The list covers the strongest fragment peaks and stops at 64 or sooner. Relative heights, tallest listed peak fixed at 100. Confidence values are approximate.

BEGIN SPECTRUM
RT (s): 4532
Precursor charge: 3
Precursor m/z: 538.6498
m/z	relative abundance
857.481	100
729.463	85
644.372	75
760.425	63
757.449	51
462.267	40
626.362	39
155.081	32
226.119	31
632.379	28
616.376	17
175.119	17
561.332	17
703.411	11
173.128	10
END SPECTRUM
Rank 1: RSLLSSIPGAAVTSVR - 0.99
Mods: none
Elemental formula: C69H124N22O22
Theoretical neutral mass: 1612.9261 Da
Error: +0.9 ppm
Explained intensity: 98%
Cleavages seen: 8 of 15
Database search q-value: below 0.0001
Observed mass: 1612.928 Da
Residues whose order the peaks leave open: R1-S6, T13-V15
Annotated peaks: y9 857.481; a7 729.463; b6 644.372; y8 760.425; b7 757.449; y4 462.267; b6-H2O 626.362; int(PG) 155.081; int(PGA) 226.119; y6 632.379; a6 616.376; y1 175.119; y5 561.332; y7 703.411

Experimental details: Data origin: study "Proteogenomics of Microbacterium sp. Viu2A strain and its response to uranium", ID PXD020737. This one is from Microbacterium sp. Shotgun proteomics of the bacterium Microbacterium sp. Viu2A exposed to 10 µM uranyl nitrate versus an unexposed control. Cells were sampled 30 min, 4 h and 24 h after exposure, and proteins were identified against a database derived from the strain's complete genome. Sample conditions: strain: Viu2A. Digestion: trypsin. The mass spectrometer was Q Exactive HF.